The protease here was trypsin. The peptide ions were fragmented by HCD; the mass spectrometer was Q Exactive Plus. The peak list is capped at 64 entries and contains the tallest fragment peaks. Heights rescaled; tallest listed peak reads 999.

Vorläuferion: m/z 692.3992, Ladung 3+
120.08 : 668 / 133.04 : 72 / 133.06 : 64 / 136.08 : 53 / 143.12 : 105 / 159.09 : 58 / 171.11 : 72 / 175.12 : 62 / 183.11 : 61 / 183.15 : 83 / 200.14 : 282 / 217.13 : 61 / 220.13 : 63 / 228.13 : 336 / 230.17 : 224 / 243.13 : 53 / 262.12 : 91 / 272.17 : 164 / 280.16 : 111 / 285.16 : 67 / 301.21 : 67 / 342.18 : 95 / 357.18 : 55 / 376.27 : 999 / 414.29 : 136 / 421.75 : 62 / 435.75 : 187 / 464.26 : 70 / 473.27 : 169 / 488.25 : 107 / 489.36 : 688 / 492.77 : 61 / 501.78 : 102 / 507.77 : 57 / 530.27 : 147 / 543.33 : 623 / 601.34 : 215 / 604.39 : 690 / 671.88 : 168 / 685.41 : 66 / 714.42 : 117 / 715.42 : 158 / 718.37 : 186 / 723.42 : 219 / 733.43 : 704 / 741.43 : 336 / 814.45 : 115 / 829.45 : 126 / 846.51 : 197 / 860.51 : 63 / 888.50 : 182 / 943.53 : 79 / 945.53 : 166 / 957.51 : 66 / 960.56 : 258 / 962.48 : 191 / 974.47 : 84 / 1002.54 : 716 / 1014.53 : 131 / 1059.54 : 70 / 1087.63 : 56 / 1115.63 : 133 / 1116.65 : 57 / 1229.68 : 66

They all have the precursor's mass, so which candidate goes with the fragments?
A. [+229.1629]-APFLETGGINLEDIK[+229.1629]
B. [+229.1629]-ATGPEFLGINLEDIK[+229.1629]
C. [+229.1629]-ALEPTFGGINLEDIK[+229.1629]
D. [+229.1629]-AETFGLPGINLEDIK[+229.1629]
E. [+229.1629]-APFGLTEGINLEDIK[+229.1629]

[+229.1629]-ALEPTFGGINLEDIK[+229.1629], listed as C. Matches (b and y ions) = 12 for A, 11 for B, 15 for C, 11 for D and 12 for E.

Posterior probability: 99%
Peak labels: 120.08 is immonium F, 143.12 is int GI-CO, 171.11 is int GI, 200.14 is int IN-CO, 228.13 is int IN, 230.17 is whole tag, 243.13 is int LE, 262.12 is int FGG, 285.16 is int GIN, 301.21 is b1, 342.18 is int GGIN, 357.18 is int NLE, 376.27 is y1, 414.29 is b2, 489.36 is y2, 543.33 is b3, 604.39 is y3, 715.42 is y4-H2O, 723.42 is b5-H2O, 733.43 is y4, 741.43 is b5, 846.51 is y5, 860.51 is a6, 888.50 is b6, 943.53 is y6-NH3, 945.53 is b7, 960.56 is y6, 1002.54 is b8, 1087.63 is a9, 1115.63 is b9, 1229.68 is b10
Likely interfering peptide: [+229.1629]-EELLDQGPPFPYWPR (3+, m/z 691.69): 175.12 is y1, 272.17 is y2, 488.25 is b2, 601.34 is b3, 714.42 is b4, 718.37 is y5, 829.45 is b5, 957.51 is b6, 962.48 is y7, 1014.53 is b7, 1059.54 is y8